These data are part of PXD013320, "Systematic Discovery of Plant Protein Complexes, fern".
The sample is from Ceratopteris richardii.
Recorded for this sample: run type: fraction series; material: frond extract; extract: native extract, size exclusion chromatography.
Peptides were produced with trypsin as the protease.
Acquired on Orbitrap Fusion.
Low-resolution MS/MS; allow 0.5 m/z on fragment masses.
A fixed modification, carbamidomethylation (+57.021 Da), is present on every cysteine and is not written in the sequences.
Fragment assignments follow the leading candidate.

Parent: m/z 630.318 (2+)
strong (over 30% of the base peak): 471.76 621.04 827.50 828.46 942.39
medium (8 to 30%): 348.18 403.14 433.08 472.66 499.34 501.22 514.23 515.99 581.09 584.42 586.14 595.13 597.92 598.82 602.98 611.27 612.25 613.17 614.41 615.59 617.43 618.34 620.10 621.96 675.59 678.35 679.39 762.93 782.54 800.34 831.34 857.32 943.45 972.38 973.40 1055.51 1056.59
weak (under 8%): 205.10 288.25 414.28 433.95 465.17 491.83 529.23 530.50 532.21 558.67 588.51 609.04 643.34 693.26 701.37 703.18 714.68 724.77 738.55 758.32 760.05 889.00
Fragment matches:
y2 +LR 288.25
y3 +D 403.14
y7 827.50
y7++ 414.28
y8 +D 942.39
y8++ 471.76
y9 +L 1055.51
b2 +GM(+15.99) 205.10
b4 +LD 433.08
b6 +PL 643.34
b7 +D 758.32
b8 +V 857.32
b9 +D 972.38
precursor-H2O++ 621.04
b4 isotope 433.95
y7 isotope 828.46
y8 isotope 943.45
y9 isotope 1056.59
Putative peptide: GM(+15.99)LDPLDVDLR [secure]
Elemental formula: C53H90N14O19S; Explained intensity: 49%; Bonds covered: 7 of 10; Source protein: Phospholipase A1 (KP509_02G036600, A0A8T2V7W8); Protein positions: 176-186; Order taken from the database: G1-M2, P5-L6, L10-R11